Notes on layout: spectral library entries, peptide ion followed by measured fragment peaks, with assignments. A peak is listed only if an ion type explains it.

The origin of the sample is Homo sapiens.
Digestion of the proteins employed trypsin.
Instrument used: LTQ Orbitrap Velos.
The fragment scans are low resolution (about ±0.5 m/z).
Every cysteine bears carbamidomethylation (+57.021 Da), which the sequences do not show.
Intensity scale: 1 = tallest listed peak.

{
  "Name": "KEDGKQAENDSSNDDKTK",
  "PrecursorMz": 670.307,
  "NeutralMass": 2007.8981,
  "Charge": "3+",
  "mz": [376.17, 447.74, 549.72, 558.26, 562.65, 621.67, 627.92, 653.44, 759.85, 807.38, 817.32, 818.98, 867.59, 876.55, 881.61, 894.40, 895.53, 923.40, 932.06, 941.05, 1009.36, 1115.44],
  "intensity": [0.12, 0.16, 0.17, 0.65, 0.14, 0.20, 0.16, 0.26, 0.17, 0.20, 0.24, 0.47, 0.18, 0.45, 0.30, 0.32, 0.10, 0.28, 0.81, 1.00, 0.10, 0.12],
  "assignment": ["y3", "y8^2", "b10-17^2 or b10-18^2", "b5 or b10^2", "y10^2", "b17^3 or y17-18^3", "y17^3", "y12-18^2", "b14^2", "y7", "b15^2", "y15^2", "y16-18^2", "y16^2", "b16^2", "y8", "y8 13C", "b17-17^2 or b17-18^2", "b17^2", "y17^2", "y9", "b10"]
}
Assignment confidence: 90%